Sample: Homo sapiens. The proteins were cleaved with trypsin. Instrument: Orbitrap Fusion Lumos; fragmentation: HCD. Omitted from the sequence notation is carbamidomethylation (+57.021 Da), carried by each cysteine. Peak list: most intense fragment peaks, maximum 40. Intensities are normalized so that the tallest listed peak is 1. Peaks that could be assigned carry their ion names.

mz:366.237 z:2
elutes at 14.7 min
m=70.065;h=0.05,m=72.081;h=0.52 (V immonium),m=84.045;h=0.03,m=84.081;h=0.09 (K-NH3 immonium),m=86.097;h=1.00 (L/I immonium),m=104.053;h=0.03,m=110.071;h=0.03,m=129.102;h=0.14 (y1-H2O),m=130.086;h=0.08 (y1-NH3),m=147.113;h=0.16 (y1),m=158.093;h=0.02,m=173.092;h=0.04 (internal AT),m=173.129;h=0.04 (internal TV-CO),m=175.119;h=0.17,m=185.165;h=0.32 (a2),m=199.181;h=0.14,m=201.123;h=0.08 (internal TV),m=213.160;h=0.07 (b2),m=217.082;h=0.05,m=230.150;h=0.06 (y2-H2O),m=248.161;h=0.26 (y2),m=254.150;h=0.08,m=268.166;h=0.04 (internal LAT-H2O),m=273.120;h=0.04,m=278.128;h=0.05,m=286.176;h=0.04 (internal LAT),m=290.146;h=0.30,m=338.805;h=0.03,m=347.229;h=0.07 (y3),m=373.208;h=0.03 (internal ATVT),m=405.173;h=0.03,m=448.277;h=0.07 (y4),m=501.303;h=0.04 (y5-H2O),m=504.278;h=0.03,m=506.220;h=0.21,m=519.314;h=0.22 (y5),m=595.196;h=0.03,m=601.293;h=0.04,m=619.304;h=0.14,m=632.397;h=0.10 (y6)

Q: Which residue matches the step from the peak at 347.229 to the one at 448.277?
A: Gap of 101.048 observed, consistent with residue mass 101.048 for threonine (T).

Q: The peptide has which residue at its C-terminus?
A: That is lysine (K).

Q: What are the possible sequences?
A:
- VLATVTK, 0.90

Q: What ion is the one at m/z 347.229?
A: m/z 347.229: y3, the last 3 residues (VTK), charge 1+.

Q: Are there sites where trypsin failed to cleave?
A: None.

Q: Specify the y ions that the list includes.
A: y1, y2, y3, y4, y5 and y6.